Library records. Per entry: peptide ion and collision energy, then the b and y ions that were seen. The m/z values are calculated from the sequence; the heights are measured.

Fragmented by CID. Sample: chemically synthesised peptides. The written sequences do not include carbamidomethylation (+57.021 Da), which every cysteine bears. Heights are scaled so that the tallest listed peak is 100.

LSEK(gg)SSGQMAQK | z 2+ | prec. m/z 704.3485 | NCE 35
201.123	1 <b2>,
275.171	9 <y2>,
330.166	2 <b3>,
331.668	1 <y6++>,
346.208	18 <y3>,
373.688	2 <b6++>,
402.198	2 <b7++>,
477.249	22 <y4>,
539.769	46 <y9++>,
567.266	6 <b10++>,
572.304	47 <b4>,
604.290	29 <y10++>,
605.308	14 <y5>,
631.296	11 <b11++>,
647.806	64 <y11++>,
659.336	23 <b5>,
662.329	47 <y6>,
746.368	12 <b6>,
749.361	46 <y7>,
803.389	3 <b7>,
836.393	100 <y8>,
931.448	14 <b8>,
1062.488	14 <b9>,
1078.531	23 <y9>,
1133.526	15 <b10>,
1207.574	4 <y10>,
1261.584	18 <b11>

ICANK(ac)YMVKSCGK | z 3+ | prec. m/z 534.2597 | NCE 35
274.122	11 <b2>,
345.159	1 <b3>,
451.197	2 <y4>,
486.736	2 <y8++>,
571.788	3 <y9++>,
579.292	2 <y5>,
629.308	17 <b5>,
664.328	100 <y11++>,
678.360	2 <y6>,
744.344	65 <y12++>,
792.371	1 <b6>,
809.401	1 <y7>,
972.464	1 <y8>

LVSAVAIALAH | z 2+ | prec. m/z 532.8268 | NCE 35
156.077	2 <y1>,
213.160	20 <b2>,
227.114	6 <y2>,
298.182	2 <y6++>,
300.192	5 <b3>,
340.198	31 <y3>,
347.716	2 <y7++>,
371.229	11 <b4>,
383.235	1 <y8++>,
411.235	26 <y4>,
426.751	4 <y9++>,
470.297	31 <b5>,
476.285	10 <y10++>,
524.319	63 <y5>,
541.334	8 <b6>,
595.356	51 <y6>,
654.419	19 <b7>,
694.425	19 <y7>,
725.456	27 <b8>,
765.462	7 <y8>,
838.540	10 <b9>,
852.494	100 <y9>,
909.577	7 <b10>,
951.562	5 <y10>

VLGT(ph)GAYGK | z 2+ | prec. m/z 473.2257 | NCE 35
147.113	5 <y1>,
204.134	4 <y2>,
213.160	31 <b2>,
219.621	2 <y4++>,
270.181	2 <b3>,
367.198	10 <y3>,
423.691	38 <y8++>,
438.235	3 <y4>,
451.195	5 <b4>,
495.256	13 <y5>,
579.254	2 <b6>,
676.270	3 <y6>,
733.292	100 <y7>,
742.317	2 <b7>,
799.339	6 <b8>,
846.376	11 <y8>

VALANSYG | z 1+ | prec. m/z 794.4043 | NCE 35
239.103	2 <y2>,
284.197	3 <b3>,
355.234	7 <b4>,
440.178	17 <y4>,
469.277	27 <b5>,
511.215	23 <y5>,
556.309	38 <b6>,
624.299	40 <y6>,
695.336	3 <y7>,
719.372	100 <b7>

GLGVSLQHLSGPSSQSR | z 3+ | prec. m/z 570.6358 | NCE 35
171.113	3 <b2>,
228.134	5 <b3>,
327.203	8 <b4>,
331.167	10 <y6++>,
359.678	7 <y7++>,
390.210	1 <y3>,
403.194	2 <y8++>,
414.235	2 <b5>,
453.264	3 <b9++>,
459.736	1 <y9++>,
477.242	2 <y4>,
496.780	5 <b10++>,
525.291	6 <b11++>,
527.319	3 <b6>,
528.265	7 <y10++>,
564.274	5 <y5>,
592.294	6 <y11++>,
617.333	1 <b13++>,
648.836	7 <y12++>,
661.326	9 <y6>,
692.352	100 <y13++>,
718.348	11 <y7>,
724.878	1 <b15++>,
741.887	5 <y14++>,
770.397	90 <y15++>,
805.380	6 <y8>,
918.464	1 <y9>,
992.552	3 <b10>,
1049.574	3 <b11>

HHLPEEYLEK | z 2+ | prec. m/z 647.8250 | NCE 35
275.125	30 <b2>,
276.155	4 <y2>,
388.209	10 <b3>,
389.239	3 <y3>,
454.224	4 <y7++>,
510.766	2 <y8++>,
552.303	9 <y4>,
574.772	3 <b9++>,
579.295	80 <y9++>,
614.305	3 <b5>,
681.345	5 <y5>,
743.347	7 <b6>,
810.388	1 <y6>,
906.410	7 <b7>,
907.441	100 <y7>,
1019.495	8 <b8>,
1020.525	85 <y8>,
1148.537	9 <b9>,
1157.584	8 <y9>

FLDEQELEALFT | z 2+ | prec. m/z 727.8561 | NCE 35
261.160	5 <b2>,
267.134	30 <y2>,
376.187	5 <b3>,
380.218	5 <y3>,
451.255	16 <y4>,
505.229	8 <b4>,
580.298	22 <y5>,
633.288	8 <b5>,
693.382	11 <y6>,
762.330	16 <b6>,
822.424	5 <y7>,
875.415	19 <b7>,
1004.457	35 <b8>,
1075.494	32 <b9>,
1188.578	100 <b10>,
1335.647	3 <b11>

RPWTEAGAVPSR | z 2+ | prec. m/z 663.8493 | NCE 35
254.161	13 <b2>,
359.204	27 <y3>,
458.272	13 <y4>,
585.799	7 <y11++>,
586.331	13 <y6>,
657.368	67 <y7>,
670.331	13 <b5>,
786.410	7 <y8>,
869.426	27 <b8>,
887.458	20 <y9>,
968.495	100 <b9>,
1073.537	27 <y10>,
1152.580	20 <b11>,
1170.590	80 <y11>

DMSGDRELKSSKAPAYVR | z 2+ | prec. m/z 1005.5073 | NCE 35
605.341	5 <y5>,
662.256	2 <b6>,
676.378	3 <y6>,
752.933	31 <y13++>,
791.299	2 <b7>,
804.473	2 <y7>,
838.958	2 <y15++>,
868.917	2 <b16++>,
882.474	4 <y16++>,
891.505	3 <y8>,
904.383	2 <b8>,
918.451	5 <b17++>,
947.994	100 <y17++>,
978.537	7 <y9>,
1032.478	3 <b9>,
1106.632	3 <y10>,
1219.716	4 <y11>,
1334.637	2 <b12>,
1348.758	4 <y12>,
1405.674	3 <b13>,
1835.896	3 <b17>

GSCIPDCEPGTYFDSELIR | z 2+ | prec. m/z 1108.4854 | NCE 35
401.287	1 <y3>,
418.175	4 <b4>,
515.228	5 <b5>,
530.330	2 <y4>,
617.362	8 <y5>,
630.255	1 <b6>,
649.325	1 <y11++>,
732.389	6 <y6>,
790.286	3 <b7>,
793.861	2 <y13++>,
879.457	13 <y7>,
899.901	100 <y15++>,
919.328	17 <b8>,
956.443	11 <y16++>,
1036.459	4 <y17++>,
1042.520	10 <y8>,
1073.403	3 <b10>,
1143.568	3 <y9>,
1174.450	3 <b11>,
1200.589	3 <y10>,
1297.642	61 <y11>,
1337.514	5 <b12>,
1426.685	7 <y12>,
1484.582	2 <b13>,
1586.716	6 <y13>,
1599.609	3 <b14>,
1701.742	5 <y14>,
1798.795	36 <y15>

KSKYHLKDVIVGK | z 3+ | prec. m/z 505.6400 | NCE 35
204.134	9 <y2>,
216.134	2 <b2>,
303.203	7 <y3>,
344.229	1 <b3>,
379.221	5 <b6++>,
379.742	8 <y7++>,
416.287	4 <y4>,
436.284	17 <y8++>,
443.269	9 <b7++>,
515.355	9 <y5>,
550.317	4 <b9++>,
586.345	16 <y10++>,
606.859	8 <b10++>,
630.382	28 <y6>,
644.352	7 <b5>,
650.393	16 <y11++>,
656.393	14 <b11++>,
684.904	18 <b12++>,
693.909	100 <y12++>,
757.436	7 <b6>,
758.477	18 <y7>,
871.561	4 <y8>,
1008.620	2 <y9>,
1171.683	1 <y10>